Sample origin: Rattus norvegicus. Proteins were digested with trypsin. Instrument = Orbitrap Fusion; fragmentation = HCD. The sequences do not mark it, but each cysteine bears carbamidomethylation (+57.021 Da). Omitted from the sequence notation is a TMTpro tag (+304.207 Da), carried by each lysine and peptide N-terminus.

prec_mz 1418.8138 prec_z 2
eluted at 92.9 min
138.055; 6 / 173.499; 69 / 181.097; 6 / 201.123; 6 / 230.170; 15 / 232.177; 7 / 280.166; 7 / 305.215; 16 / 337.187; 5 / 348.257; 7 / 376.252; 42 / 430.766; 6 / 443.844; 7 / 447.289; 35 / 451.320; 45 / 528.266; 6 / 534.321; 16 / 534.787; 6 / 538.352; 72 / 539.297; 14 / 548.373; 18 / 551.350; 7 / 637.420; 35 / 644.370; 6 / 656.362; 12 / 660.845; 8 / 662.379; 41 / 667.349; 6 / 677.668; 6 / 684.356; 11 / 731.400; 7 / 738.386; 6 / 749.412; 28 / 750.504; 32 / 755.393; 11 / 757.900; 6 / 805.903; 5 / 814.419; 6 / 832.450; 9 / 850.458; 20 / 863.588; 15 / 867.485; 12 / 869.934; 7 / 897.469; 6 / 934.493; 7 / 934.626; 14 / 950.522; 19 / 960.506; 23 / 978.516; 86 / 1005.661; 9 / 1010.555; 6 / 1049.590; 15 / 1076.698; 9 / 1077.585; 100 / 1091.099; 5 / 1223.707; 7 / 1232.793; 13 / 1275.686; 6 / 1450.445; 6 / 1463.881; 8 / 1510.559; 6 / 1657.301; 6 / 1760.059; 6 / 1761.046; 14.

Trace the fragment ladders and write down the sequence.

Precursor neutral mass is 2835.613 Da (m/z 1418.8138, charge state 2+).

Take water plus a proton (19.018) as the start and read the y series from the C-terminus:
y1 451.320: +432.302 = K(+304.21)
y2 538.352: +87.032 = S
y3 637.420: +99.068 = V
y4 750.504: +113.084 = L/I
y5 863.588: +113.084 = L/I
y6 934.626: +71.038 = A
y7 1005.661: +71.035 = A
y8 1076.698: +71.037 = A
y(n) 1232.793: +156.095 = a mass that would fit R, or G + V
y(n) 1760.059: +527.266 = a gap of unknown composition
Intact peptide (MH+) less the final y ion: 1076.56 = a gap of unknown composition

The b-ion series, read from the N-terminus, with a start of 1.007 (one proton):
b1 376.252: +375.245 = A with the terminal +304.21
b2 447.289: +71.037 = A
b3 534.321: +87.032 = S
b4 662.379: +128.058 = Q
b5 749.412: +87.033 = S
b6 850.458: +101.046 = T
b7 978.516: +128.058 = Q
b8 1077.585: +99.069 = V
b10 1275.686: +198.101 = a mass that would fit P + T

Given the precursor mass, the b ion at 1275.686 and the y ion at 1232.793 break bonds that are 329.15 apart: a gap of unknown composition

These steps get as far as AASQSTQV[gap 198.101][gap 329.15][gap 156.095]AAALLVSK, leaving the gaps open. Any L could be I.

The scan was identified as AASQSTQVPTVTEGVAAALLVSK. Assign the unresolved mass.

- PT: calculated 198.100, observed 198.101
- VTE: calculated 329.159, observed 329.15
- GV: calculated 156.090, observed 156.095
Calculated mass 2835.620 Da; observed 2835.613 Da.

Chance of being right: 0.99
Assigned peaks:
201.123  internal-TV
305.215  tag ion
348.257  a1
376.252  b1
447.289  b2
451.320  y1
528.266  internal-PTVTE
534.321  b3
538.352  y2
637.420  y3
644.370  b4-18
662.379  b4
731.400  b5-18
749.412  b5
750.504  y4
832.450  b6-18
850.458  b6
863.588  y5
934.626  y6
950.522  a7
960.506  b7-18
978.516  b7
1005.661  y7
1049.590  a8
1076.698  y8
1077.585  b8
1232.793  y10
1275.686  b10
1760.059  y15